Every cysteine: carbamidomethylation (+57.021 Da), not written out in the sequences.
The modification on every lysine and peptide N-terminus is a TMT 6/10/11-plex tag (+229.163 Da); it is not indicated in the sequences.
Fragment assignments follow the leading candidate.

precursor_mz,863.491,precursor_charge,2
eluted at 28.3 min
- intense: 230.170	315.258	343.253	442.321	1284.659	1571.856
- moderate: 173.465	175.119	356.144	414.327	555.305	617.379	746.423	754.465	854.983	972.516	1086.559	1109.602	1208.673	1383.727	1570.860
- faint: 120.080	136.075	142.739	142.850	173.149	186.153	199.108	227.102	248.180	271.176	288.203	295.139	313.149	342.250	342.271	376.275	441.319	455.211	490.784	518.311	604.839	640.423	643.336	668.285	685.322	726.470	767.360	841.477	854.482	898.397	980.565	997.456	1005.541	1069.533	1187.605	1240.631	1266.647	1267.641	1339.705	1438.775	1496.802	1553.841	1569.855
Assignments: 175.119: y1, 199.108: int PT, 227.102: int PE, 230.170: intact tag, 271.176: y2-NH3, 288.203: y2, 295.139: int PTN-H2O, 313.149: int PTN, 315.258: a1, 343.253: b1, 356.144: int PEE, 414.327: a2, 442.321: b2, 455.211: int PEEV, 518.311: y4, 617.379: y5, 640.423: b4, 668.285: int PTNPEE, 685.322: int PEEVMV, 726.470: a5, 746.423: y6, 754.465: b5, 854.482: prec-H2O++, 854.983: prec-NH3++, 972.516: y8, 980.565: b7, 1069.533: y9-NH3, 1086.559: y9, 1109.602: b8, 1187.605: y10, 1208.673: b9, 1266.647: y11-H2O, 1267.641: y11-NH3, 1284.659: y11, 1339.705: b10, 1383.727: y12, 1438.775: b11
Peptide matches:
1. LVPTNPEEVMVIR - 99%
Monoisotopic mass: 1724.9698 Da | Matched intensity: 83% | Organism: Chaetomium thermophilum | Stretches of unproven order: P6-E7

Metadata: The analysed material came from Thermochaetoides thermophila. Experimental condition: strain: CGMCC 3.17990; material: mycelium; medium: CCM medium; time: 3 days growth; temperature: 30, 50 and 55 °C mixed in one TMT set; fraction: 6. The digest was prepared with trypsin. MS instrument: Q Exactive Plus | fragmentation: HCD.